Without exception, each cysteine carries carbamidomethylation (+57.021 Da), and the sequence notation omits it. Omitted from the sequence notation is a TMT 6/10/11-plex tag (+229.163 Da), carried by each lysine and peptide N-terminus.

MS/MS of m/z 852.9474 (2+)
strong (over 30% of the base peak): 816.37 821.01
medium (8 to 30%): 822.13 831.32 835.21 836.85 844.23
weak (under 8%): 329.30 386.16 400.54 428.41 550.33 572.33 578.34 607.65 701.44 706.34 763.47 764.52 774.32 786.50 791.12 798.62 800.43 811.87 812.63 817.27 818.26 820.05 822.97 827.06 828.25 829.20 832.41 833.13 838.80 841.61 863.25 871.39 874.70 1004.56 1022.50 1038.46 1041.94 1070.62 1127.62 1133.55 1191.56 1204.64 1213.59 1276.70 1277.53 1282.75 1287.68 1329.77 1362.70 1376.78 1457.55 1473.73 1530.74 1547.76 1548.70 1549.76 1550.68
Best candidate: STCGAGLQSLTGAPR 90%
Modifications: only the fixed ones; Mass error: -1.5 ppm; Matched intensity: 12%; Bond coverage: 8 of 14; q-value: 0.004; Precursor neutral mass: 1703.880 Da; Cleavage: one end was not made by the enzyme
What each peak is: 701.44 = y7+; 1070.62 = y11+; 1127.62 = y12+; 578.34 = b3+; 706.34 = b5+; 763.47 = b6+; 1004.56 = b8+; 1204.64 = b10+; 1362.70 = b12+; 1530.74 = b14+; 550.33 = a3+; 844.23 = p-H2O++

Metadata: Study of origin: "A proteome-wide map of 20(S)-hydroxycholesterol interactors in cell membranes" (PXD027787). Biological source: Mus musculus. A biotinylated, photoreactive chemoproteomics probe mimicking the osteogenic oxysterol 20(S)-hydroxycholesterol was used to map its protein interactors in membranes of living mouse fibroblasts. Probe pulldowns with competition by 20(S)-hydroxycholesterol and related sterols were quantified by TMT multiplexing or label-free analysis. Experimental condition: strain: NIH3T3; material: cell lysate; extract: biotinylated 20(S)-hydroxycholesterol probe pulldown; method: TMT6plex labelling, real-time search. The peptides come from proteins digested with trypsin. The peptide ions were fragmented by CID. MS2 resolution: low (0.5 m/z tolerance).